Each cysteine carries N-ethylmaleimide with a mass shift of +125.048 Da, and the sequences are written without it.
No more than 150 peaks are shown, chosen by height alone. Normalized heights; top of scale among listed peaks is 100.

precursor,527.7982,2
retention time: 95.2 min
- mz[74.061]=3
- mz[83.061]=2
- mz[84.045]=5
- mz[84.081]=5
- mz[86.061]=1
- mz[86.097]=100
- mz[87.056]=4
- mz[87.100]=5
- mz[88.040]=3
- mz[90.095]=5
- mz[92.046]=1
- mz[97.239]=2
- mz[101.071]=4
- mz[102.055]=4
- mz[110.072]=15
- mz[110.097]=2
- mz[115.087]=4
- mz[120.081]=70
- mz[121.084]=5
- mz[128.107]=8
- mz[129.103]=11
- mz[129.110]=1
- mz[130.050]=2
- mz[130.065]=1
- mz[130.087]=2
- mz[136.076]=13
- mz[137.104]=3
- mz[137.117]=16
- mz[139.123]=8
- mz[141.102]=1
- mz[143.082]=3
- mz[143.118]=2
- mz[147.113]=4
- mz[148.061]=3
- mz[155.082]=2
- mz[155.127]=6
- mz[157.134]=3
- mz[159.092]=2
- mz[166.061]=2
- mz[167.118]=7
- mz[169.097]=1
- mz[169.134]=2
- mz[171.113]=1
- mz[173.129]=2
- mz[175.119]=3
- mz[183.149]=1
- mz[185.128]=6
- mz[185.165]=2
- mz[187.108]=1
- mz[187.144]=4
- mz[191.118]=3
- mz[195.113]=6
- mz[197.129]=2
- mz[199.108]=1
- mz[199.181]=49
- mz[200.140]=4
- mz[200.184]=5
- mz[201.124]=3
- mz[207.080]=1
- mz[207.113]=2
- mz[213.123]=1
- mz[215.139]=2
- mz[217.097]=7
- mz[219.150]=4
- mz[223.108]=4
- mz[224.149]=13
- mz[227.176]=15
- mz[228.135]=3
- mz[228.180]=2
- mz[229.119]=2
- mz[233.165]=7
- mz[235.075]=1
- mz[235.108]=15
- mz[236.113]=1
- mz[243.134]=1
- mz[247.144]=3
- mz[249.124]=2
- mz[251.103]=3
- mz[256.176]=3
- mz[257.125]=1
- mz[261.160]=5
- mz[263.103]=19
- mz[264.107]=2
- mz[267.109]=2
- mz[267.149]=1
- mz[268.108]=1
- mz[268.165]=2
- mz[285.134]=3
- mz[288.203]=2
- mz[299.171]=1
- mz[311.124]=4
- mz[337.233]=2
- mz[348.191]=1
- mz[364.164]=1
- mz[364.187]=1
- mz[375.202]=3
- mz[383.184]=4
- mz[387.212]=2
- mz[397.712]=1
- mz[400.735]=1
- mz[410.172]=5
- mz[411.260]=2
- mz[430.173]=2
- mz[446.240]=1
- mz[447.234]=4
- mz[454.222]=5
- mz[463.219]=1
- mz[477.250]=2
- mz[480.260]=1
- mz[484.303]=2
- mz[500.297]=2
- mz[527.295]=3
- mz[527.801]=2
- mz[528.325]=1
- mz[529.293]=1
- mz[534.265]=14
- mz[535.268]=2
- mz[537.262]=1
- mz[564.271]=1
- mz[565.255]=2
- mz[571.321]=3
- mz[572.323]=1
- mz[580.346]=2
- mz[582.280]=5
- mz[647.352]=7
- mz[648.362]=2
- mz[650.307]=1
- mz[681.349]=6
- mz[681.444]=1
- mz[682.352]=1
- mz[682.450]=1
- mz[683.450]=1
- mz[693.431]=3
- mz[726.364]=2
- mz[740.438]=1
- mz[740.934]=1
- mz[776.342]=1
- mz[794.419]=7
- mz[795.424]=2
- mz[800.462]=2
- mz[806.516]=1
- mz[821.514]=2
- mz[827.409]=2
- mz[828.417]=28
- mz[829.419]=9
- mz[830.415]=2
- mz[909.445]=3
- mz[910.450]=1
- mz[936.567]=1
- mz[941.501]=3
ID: LIFVQACK(+8.01)
Confidence: 98%
Modified residues: a heavy SILAC label on K8; Chemical formula: C43[13C]6H79N9[15N]2O12S; Precursor error: +4.4 ppm; Explained intensity: 51%; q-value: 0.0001; Organism: Drosophila melanogaster; Measured neutral mass: 1053.582 Da
Annotated peaks: 86.097: immonium L/I, 120.081: immonium F, 199.181: a2, 828.417: y6, 137.117: y1-H2O, 227.176: b2, 829.419: y6 M+1, 233.165: int(IF-CO), 155.127: y1, 681.349: y5, 582.280: y4, 84.045: immonium Q-NH3, 121.084: immonium F M+1, 87.100: immonium L/I M+1, 200.184: a2 M+1, 454.222: y3, 261.160: int(IF), 219.150: int(FV-CO), 200.140: int(VQ-CO), 101.071: immonium Q, 383.184: y2, 247.144: int(FV), 941.501: y7, 228.135: int(VQ), 375.202: int(FVQ), 565.255: y4-NH3, 830.415: y6 M+2, 228.180: b2 M+1, 564.271: y4-H2O, 682.352: y5 M+1, 446.240: int(FVQA), 299.171: int(VQA)

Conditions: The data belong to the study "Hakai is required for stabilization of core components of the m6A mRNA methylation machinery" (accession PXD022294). The sample material stems from Drosophila melanogaster. Sample details: strain: S2R+; material: cells; silac mix: Hakai knockdown (heavy) vs lacZ control knockdown (light), forward. For digestion, trypsin was used. Peptides were fragmented with HCD and the spectra were recorded on Q Exactive Plus.